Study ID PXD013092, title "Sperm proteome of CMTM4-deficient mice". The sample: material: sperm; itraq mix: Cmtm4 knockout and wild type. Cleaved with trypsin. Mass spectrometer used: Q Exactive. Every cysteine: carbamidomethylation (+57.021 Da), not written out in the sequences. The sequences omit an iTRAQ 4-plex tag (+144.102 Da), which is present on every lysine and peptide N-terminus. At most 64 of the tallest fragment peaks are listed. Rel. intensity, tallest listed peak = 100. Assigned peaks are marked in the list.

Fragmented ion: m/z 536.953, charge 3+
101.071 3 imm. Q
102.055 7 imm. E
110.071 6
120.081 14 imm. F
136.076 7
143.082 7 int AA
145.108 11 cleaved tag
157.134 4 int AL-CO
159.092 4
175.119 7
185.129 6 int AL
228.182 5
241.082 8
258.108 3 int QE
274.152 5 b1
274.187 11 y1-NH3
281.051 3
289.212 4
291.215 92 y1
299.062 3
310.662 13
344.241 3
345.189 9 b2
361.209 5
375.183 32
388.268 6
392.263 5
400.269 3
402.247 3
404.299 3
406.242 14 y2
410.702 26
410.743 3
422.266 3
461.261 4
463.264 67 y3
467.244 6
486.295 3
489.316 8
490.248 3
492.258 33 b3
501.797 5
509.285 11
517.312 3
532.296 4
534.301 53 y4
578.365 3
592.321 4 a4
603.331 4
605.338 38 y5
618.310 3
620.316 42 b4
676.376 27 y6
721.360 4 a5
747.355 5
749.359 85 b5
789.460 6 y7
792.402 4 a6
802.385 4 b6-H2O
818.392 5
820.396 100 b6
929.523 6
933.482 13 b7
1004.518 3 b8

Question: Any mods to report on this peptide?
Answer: None.

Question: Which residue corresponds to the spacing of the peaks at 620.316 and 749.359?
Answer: For a gap of 129.043, the match is glutamate (E), with residue mass 129.043.

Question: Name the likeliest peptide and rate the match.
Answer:
  EAFQEALAAAGDK - 0.99

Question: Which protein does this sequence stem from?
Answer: Thioredoxin (Txn, P10639), residues 9 to 21.

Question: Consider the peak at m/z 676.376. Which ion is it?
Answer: At m/z 676.376 the ion is y6, which denotes the last 6 residues (AAAGDK), charge 1+.